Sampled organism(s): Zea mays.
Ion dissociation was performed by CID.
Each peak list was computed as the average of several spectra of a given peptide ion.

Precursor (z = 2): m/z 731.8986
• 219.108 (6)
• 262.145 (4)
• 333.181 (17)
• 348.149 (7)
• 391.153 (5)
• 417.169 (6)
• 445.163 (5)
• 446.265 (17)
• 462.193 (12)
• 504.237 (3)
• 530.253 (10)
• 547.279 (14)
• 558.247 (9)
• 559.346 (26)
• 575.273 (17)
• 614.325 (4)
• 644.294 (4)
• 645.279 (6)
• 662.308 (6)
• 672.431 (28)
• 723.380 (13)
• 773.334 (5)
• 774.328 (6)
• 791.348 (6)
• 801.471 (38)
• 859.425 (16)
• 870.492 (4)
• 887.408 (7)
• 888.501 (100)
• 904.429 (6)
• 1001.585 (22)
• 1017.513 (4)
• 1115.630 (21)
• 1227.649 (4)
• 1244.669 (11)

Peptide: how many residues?
It has 13 residues.

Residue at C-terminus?
R (arginine).

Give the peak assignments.
262.15 (y2); 333.18 (y3); 446.27 (y4); 559.35 (y5); 672.43 (y6); 801.47 (y7); 888.50 (y8); 1001.59 (y9); 1115.63 (y10); 1244.67 (y11); 219.11 (b2); 348.15 (b3); 462.19 (b4); 575.27 (b5); 662.31 (b6); 791.35 (b7); 904.43 (b8); 1017.51 (b9); 870.49 (y8-H2O); 1227.65 (y11-NH3); 614.33 (y11-NH3^2); 445.16 (b4-NH3); 558.25 (b5-NH3); 644.29 (b6-H2O); 645.28 (b6-NH3); 773.33 (b7-H2O); 774.33 (b7-NH3); 887.41 (b8-NH3); 547.28 (a5); 723.38 (prec-NH3^2); 391.15 (int. FEN); 504.24 (int. FENL)

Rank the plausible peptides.
AFENLSELLIASR
P(correct): 99%

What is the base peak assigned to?
At m/z 888.501: y8, corresponding to the last 8 residues (SELLIASR), charge 1+.

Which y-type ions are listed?
y2, y3, y4, y5, y6, y7, y8, y9, y10 and y11.

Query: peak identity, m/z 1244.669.
m/z 1244.669: y11, the last 11 residues (ENLSELLIASR), charge 1+.

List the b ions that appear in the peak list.
b2, b3, b4, b5, b6, b7, b8 and b9.